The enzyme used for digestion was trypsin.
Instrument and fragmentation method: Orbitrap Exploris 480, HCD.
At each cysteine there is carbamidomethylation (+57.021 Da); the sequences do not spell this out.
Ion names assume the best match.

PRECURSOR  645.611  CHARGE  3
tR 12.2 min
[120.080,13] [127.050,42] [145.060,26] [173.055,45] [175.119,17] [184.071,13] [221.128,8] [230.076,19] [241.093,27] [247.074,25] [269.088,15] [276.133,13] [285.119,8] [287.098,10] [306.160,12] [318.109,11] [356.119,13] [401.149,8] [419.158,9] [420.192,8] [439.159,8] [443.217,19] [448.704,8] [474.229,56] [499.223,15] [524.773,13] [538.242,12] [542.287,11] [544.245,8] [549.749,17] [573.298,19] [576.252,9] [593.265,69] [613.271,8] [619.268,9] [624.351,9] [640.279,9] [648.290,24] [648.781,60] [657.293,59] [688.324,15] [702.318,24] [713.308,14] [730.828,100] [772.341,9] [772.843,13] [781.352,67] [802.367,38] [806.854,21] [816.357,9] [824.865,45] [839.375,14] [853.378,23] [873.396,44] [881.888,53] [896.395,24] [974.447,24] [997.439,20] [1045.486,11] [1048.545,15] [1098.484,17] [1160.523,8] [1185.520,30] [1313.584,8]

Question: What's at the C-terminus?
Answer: R = arginine.

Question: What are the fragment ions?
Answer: 175.12: y1, 306.16: y2, 443.22: y3, 542.29: y4, 702.32: y5, 839.38: y6, 420.19: y6 2+, 896.40: y7, 448.70: y7 2+, 997.44: y8, 499.22: y8 2+, 1098.48: y9, 549.75: y9 2+, 1185.52: y10, 593.27: y10 2+, 1313.58: y11, 657.29: y11 2+, 730.83: y12 2+, 781.35: y13 2+, 824.87: y14 2+, 853.38: y15 2+, 881.89: y16 2+, 173.06: b2, 230.08: b3, 287.10: b4, 648.29: y11-H2O 2+, 648.78: y11-NH3 2+, 772.34: y13-H2O 2+, 772.84: y13-NH3 2+, 816.36: y14-NH3 2+, 269.09: b4-H2O, 356.12: b5-H2O, 145.06: a2, 276.13: int(FQ), 120.08: immonium F

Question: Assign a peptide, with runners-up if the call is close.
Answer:
* GDGGSTFQSTTGHCVHMR (99%)

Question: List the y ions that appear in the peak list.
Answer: y1, y2, y3, y4, y5, y6, y7, y8, y9, y10, y11, y12, y13, y14, y15 and y16.

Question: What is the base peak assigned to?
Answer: m/z 730.828 is assigned as y12 2+, that is, the last 12 residues (FQSTTGHCVHMR), charge 2+.

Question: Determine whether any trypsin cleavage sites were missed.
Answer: Missed sites: 0.